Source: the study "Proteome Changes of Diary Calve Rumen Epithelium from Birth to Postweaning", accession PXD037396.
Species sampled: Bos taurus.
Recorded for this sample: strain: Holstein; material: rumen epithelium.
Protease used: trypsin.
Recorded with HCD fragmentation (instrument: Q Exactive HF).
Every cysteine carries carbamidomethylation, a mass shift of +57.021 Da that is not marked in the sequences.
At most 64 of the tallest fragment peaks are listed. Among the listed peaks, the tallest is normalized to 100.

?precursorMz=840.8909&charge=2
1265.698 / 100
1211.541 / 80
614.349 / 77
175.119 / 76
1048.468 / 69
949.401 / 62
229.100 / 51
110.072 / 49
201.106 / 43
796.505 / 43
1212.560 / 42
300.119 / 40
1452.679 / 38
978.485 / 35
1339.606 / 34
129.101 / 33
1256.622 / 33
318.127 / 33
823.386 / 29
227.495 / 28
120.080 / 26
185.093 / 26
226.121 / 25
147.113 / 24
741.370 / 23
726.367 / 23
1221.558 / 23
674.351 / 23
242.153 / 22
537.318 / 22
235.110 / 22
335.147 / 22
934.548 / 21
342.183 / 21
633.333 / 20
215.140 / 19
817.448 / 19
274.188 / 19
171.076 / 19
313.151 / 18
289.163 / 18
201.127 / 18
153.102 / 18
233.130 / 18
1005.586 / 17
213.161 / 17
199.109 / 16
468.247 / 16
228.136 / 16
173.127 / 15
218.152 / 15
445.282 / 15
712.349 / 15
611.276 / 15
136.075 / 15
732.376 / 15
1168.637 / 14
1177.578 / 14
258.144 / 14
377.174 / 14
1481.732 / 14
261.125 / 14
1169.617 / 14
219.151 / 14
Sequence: PMLQYVCDSSPEVR (99%)
Modified residues: only the fixed ones; Theoretical neutral mass: 1679.7647 Da; Explained intensity: 30%; Cleavages seen: 8 of 13; Observed mass: 1679.767 Da; Residues the ladder does not order: P1-M2, C7-D8, S9-E12
Fragment annotation: 175.119 y_1, 274.188 y_2, 674.351 y_6, 949.401 y_8, 1048.468 y_9, 1211.541 y_10, 1339.606 y_11, 1452.679 y_12, 229.100 b_2, 342.183 b_3, 732.376 b_6, 201.106 a_2, 136.075 imm(Y)